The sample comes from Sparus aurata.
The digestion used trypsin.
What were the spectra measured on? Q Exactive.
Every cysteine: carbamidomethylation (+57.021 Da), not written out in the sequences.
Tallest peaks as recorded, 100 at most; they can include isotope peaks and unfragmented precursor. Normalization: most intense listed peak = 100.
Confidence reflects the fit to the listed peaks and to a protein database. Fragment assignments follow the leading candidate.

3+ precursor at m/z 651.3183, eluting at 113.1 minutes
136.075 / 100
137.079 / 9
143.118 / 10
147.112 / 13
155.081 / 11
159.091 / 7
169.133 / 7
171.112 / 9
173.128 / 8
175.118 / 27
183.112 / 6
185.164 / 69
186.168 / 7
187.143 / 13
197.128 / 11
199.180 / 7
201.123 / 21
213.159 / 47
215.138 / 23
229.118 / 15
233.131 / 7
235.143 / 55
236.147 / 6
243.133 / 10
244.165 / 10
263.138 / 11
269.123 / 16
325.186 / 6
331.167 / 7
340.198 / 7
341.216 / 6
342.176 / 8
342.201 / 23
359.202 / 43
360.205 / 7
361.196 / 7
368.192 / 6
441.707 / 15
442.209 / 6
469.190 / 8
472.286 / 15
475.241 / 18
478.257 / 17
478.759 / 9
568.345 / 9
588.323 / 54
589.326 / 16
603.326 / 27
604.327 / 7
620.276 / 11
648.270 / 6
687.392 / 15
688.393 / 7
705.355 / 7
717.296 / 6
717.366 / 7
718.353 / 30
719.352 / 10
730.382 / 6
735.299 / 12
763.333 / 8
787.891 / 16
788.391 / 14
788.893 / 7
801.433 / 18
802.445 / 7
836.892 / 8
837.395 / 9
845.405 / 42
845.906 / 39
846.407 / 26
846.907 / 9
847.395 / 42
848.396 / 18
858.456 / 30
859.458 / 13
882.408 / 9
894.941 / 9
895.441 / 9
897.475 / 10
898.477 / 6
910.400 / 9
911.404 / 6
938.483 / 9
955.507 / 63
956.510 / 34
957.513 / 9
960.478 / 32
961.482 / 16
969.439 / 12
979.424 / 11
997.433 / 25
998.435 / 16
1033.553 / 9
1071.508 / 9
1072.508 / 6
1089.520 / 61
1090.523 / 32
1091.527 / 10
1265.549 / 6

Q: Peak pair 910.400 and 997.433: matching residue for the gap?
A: The distance between the peaks is 87.033, which fits the residue mass of serine (S), 87.032.

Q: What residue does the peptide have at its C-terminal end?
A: Arginine, i.e. R.

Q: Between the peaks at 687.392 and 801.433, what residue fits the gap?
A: Delta = 114.041; match: asparagine (N) (residue mass 114.043).

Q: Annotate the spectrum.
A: Imm-Y = 136.075, Imm-Y isotope = 137.079, int PG = 155.081, Imm-W = 159.091, y1 = 175.118, int VL-CO = 185.164, int VL-CO isotope = 186.168, int VL = 213.159, a2 = 235.143, a2 isotope = 236.147, b2 = 263.138, int PGN = 269.123, y2 = 361.196, int PGNV = 368.192, y3 = 475.241, y8^2 = 478.257, y8^2 isotope = 478.759, y4 = 588.323, y4 isotope = 589.326, y5 = 687.392, y5 isotope = 688.393, y12^2 = 730.382, b6 = 763.333, y13^2 = 787.891, y13^2 isotope = 788.391, y13^2 2nd isotope = 788.893, y6 = 801.433, y14-NH3^2 = 836.892, y14-NH3^2 isotope = 837.395, y14^2 = 845.405, y14^2 isotope = 845.906, y14^2 2nd isotope = 846.407, y14^2 3rd isotope = 846.907, y7 = 858.456, y7 isotope = 859.458, a7 = 882.408, y15^2 = 894.941, y15^2 isotope = 895.441, b7 = 910.400, b7 isotope = 911.404, y8-NH3 = 938.483, y8 = 955.507, y8 isotope = 956.510, y8 2nd isotope = 957.513, a8 = 969.439, b8-H2O = 979.424, b8 = 997.433, b8 isotope = 998.435, b11 = 1265.549

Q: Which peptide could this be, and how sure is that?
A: YVDDRNFSPGNVLNWR - almost certain

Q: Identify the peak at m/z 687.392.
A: m/z 687.392 is assigned as y5, that is, the last 5 residues (VLNWR), charge 1+.

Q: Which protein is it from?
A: Pentraxin (PTX) domain-containing protein (LOC115566832, A0A671TR26), residues 236 to 251.

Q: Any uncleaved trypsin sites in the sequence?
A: 1, after R5.

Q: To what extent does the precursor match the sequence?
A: The error is -0.3 ppm, given a calculated m/z of 651.3185.